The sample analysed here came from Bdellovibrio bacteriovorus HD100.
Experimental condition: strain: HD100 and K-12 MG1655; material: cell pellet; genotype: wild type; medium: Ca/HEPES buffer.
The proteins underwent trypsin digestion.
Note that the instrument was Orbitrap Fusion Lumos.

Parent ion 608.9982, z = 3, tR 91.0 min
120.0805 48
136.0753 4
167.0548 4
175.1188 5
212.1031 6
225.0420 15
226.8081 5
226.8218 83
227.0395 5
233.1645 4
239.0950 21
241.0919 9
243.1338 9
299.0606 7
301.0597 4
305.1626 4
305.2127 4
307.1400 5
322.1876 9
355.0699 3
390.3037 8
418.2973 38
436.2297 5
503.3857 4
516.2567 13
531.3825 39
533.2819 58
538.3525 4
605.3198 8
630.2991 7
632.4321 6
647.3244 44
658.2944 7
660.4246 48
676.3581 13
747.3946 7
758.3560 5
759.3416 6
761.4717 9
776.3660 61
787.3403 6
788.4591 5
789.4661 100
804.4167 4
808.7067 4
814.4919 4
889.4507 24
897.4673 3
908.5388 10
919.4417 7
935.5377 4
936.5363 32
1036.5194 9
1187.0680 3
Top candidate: [TMTpro]-LIEEFLENPNFR
Est. probability: 0.99
Not ruled out: -
Modifications: a TMTpro tag on the N-terminus
Chemical formula: C78[13C]7H130N18[15N]2O24
Intensity explained: 71%
Backbone bonds with an ion: 11 of 11
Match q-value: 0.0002
Neutral mass: 1823.973 Da
Ions assigned: y1 at 175.1188 | y2 at 322.1876 | y3 at 436.2297 | y4 at 533.2819 | y5 at 647.3244 | y6 at 776.3660 | y7 at 889.4507 | y8 at 1036.5194 | b1 at 418.2973 | b2 at 531.3825 | b3 at 660.4246 | b4 at 789.4661 | b5 at 936.5363 | y2-NH3 at 305.1626 | y4-NH3 at 516.2567 | y5-NH3 at 630.2991 | y6-H2O at 758.3560 | y6-NH3 at 759.3416 | a1 at 390.3037 | a2 at 503.3857 | a3 at 632.4321 | a4 at 761.4717 | a5 at 908.5388 | NP internal at 212.1031 | IE internal at 243.1338 | Imm-F at 120.0805 | cleaved tag at 305.2127